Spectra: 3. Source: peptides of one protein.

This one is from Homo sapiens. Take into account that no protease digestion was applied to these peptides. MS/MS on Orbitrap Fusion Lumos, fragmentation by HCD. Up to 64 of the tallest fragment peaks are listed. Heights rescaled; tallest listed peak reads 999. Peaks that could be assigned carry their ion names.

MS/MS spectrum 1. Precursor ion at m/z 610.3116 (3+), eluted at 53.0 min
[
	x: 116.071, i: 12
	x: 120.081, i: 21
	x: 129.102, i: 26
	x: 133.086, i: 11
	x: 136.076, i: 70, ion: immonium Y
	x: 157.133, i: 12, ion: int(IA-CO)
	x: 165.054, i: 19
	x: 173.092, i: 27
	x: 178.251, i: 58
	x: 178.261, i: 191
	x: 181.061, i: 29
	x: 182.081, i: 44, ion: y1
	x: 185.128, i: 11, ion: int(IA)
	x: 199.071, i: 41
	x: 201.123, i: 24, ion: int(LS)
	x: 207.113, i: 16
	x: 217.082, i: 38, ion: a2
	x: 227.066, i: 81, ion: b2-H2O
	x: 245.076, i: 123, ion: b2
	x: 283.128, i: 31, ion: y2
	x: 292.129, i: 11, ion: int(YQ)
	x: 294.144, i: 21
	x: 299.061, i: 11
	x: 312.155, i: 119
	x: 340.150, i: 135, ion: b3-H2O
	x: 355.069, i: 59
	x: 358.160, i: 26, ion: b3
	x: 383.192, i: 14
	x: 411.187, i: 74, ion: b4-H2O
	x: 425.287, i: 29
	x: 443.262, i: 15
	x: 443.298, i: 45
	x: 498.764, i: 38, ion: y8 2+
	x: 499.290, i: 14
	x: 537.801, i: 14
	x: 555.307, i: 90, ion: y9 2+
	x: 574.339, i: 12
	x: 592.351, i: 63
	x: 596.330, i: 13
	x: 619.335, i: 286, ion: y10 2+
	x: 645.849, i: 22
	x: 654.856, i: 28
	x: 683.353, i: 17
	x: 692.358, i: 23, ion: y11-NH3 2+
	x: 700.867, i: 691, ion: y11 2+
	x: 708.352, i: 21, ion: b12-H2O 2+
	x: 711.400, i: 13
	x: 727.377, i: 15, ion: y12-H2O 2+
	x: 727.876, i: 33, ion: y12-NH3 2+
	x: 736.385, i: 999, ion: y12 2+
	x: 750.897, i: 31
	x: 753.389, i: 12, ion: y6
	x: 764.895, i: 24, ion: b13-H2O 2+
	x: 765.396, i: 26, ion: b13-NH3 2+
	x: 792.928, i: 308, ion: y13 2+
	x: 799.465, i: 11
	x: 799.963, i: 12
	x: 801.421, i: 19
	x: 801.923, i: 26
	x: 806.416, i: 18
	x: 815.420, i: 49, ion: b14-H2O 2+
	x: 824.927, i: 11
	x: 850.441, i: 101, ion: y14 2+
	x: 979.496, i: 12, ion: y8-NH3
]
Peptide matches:
1) EDIAYQLSRSRNITY, 99%

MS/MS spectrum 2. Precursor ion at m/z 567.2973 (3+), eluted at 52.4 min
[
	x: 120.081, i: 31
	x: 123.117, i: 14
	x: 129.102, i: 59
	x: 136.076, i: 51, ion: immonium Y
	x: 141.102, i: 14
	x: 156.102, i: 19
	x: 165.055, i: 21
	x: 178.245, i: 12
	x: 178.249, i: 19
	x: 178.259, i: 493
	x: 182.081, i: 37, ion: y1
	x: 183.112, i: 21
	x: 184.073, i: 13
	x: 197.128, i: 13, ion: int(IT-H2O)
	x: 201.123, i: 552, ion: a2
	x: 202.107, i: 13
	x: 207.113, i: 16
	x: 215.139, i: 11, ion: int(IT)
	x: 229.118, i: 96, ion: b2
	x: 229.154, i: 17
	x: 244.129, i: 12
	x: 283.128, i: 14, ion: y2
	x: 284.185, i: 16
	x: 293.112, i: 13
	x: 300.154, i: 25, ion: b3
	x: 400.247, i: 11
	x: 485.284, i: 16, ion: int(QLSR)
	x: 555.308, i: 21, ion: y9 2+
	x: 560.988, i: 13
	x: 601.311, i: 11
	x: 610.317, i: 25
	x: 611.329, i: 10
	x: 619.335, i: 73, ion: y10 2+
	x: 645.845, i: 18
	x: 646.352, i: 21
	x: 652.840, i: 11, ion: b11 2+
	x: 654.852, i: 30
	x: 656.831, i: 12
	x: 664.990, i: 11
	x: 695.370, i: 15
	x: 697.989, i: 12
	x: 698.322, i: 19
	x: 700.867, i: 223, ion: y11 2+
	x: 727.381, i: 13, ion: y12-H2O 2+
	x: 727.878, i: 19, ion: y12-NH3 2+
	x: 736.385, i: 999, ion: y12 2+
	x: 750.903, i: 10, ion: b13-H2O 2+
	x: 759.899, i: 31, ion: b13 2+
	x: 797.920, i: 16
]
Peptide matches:
1) DIAYQLSRSRNITY, 99%

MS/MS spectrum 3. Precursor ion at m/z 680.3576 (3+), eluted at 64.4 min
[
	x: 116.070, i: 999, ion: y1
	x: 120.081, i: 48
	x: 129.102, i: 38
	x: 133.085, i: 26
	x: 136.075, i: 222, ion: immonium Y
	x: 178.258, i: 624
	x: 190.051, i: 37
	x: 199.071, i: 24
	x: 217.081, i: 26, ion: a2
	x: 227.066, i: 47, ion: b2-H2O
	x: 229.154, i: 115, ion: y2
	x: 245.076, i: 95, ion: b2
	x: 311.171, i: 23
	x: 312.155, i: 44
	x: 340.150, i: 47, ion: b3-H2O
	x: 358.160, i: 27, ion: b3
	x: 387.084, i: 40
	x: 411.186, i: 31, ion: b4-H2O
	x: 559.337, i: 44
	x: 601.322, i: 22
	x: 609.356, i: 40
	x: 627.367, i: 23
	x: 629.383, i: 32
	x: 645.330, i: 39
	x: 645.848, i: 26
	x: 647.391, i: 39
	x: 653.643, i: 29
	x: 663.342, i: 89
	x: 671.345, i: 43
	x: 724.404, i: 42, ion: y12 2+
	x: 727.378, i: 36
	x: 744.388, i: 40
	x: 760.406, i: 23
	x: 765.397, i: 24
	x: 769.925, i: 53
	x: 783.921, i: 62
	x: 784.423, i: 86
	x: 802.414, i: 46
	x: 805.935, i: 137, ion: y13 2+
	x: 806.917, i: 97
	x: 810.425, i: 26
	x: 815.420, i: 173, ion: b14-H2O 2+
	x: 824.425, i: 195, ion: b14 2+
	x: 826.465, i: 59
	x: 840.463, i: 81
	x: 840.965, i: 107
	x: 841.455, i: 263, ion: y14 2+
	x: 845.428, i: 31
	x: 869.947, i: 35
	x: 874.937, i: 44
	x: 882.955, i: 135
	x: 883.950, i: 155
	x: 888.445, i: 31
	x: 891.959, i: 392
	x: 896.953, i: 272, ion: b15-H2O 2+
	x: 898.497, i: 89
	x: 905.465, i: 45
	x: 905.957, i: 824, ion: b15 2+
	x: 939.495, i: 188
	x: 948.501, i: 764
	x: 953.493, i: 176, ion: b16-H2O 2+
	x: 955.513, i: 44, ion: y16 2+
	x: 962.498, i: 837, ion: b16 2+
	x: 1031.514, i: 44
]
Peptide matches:
1) EDIAYQLSRSRNITYLP, 99%

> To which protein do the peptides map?
Prohibitin 1 (PHB1, P35232).

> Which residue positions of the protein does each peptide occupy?
EDIAYQLSRSRNITY (245-259), EDIAYQLSRSRNITYLP (245-261), DIAYQLSRSRNITY (246-259).

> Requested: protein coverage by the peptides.
17/272 residues (6%).